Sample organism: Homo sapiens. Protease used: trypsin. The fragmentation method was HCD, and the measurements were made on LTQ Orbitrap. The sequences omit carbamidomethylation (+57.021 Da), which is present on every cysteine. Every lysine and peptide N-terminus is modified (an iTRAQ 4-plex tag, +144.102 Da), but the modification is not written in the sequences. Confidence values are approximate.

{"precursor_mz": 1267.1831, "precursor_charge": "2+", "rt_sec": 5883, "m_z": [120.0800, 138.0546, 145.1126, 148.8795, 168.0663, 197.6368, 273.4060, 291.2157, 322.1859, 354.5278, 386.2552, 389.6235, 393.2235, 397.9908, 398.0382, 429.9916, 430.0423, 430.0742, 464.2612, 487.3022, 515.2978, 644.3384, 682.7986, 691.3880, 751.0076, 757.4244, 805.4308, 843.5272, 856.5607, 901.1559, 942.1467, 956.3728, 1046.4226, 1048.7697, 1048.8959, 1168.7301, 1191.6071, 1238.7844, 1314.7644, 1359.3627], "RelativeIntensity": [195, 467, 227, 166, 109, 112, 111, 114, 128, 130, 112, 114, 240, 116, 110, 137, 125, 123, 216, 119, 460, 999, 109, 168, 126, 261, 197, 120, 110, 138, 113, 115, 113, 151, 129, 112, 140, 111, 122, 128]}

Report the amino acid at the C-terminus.
R, that is, arginine.

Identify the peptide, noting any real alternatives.
LQEEIQLKEEAENNLAAFR
Probability correct: 99%

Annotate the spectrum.
y2 = 322.19, y3 = 393.22, y4 = 464.26, y6 = 691.39, y7 = 805.43, b2 = 386.26, b3 = 515.30, b4 = 644.34, b5 = 757.42, a3 = 487.30, imm. F = 120.08